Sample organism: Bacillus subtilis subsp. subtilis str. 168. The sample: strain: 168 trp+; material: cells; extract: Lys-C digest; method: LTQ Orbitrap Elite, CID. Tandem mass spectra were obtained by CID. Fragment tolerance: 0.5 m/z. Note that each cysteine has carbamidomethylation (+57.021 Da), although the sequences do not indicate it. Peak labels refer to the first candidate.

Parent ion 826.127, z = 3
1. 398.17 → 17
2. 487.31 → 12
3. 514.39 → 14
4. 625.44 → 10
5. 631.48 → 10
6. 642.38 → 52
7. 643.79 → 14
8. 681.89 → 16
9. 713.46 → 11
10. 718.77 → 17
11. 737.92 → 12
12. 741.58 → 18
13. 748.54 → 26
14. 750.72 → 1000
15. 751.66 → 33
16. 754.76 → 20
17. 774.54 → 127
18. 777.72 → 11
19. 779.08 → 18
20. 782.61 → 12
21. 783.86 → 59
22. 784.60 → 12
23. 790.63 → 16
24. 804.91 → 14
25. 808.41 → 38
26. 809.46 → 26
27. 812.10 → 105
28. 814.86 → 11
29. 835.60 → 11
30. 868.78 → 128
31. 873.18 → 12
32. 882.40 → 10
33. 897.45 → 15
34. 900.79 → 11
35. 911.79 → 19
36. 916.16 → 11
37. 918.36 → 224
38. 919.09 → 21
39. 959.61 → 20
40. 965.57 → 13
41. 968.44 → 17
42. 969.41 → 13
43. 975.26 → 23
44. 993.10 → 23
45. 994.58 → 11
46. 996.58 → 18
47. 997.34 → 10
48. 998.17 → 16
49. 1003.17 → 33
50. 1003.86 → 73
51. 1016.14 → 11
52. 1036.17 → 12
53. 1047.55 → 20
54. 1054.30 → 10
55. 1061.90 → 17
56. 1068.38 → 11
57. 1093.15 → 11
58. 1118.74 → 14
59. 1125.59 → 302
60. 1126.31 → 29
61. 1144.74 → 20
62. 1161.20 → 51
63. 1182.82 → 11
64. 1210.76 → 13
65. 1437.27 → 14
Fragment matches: 783.86 = y13(2+), 868.78 = y15(2+), 918.36 = y16(2+), 1003.17 = y18(2+), 1125.59 = y20(2+), 750.72 = y20(3+), 642.38 = b6, 774.54 = y21(3+) or y13-H2O(2+)
Ranking: {"[Carbamyl]-LAPFGIVGLETAFPLLYTHFVK": "less likely"}
Measured neutral mass: 2475.359 Da